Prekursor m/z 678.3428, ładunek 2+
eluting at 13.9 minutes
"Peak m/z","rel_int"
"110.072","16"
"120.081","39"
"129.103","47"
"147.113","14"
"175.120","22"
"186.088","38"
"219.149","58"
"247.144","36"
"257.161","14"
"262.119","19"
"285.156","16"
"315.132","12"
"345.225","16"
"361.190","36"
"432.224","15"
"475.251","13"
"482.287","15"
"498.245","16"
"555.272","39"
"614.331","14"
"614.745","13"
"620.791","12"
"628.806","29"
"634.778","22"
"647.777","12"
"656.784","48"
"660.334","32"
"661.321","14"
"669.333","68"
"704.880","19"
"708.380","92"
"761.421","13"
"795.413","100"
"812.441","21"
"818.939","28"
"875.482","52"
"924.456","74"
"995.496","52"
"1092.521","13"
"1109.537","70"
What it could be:
* VFNAESPEHAVR, 0.99
Modifications: none
Elemental formula: C59H90N18O19
Calculated monoisotopic mass: 1354.6630 Da
Explained intensity: 69%
Backbone bonds with an ion: 9 of 11
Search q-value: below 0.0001
Taxon: Methanococcus maripaludis
Residues whose order the peaks leave open: P7-E8, A10-V11
Assignments: 175.12 [y1 +R]; 345.23 [y3 +AV]; 482.29 [y4 +H]; 708.38 [y6 +PE]; 795.41 [y7 +S]; 924.46 [y8 +E]; 995.50 [y9 +A]; 498.25 [y9(2+)]; 1109.54 [y10 +N]; 555.27 [y10(2+)]; 628.81 [y11(2+) +F]; 247.14 [b2 +VF]; 361.19 [b3 +N]; 432.22 [b4 +A]; 257.16 [y2-NH3]; 219.15 [a2]; 669.33 [p-H2O(2+)]; 186.09 [internal NA]; 262.12 [internal FN]; 315.13 [internal NAE]; 110.07 [imm. H]; 120.08 [imm. F]

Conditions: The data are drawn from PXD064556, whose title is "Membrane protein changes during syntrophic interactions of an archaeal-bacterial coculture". The study's record names Nitratidesulfovibrio vulgaris str. Hildenborough and Methanococcus maripaludis S2. Sample details: treatment: monoculture; material: whole cells; medium: CCMA medium, anaerobic, 37 °C; time: stationary phase. Proteins were cut into peptides with trypsin. Peptides were fragmented with HCD and the spectra were recorded on Orbitrap Exploris 480.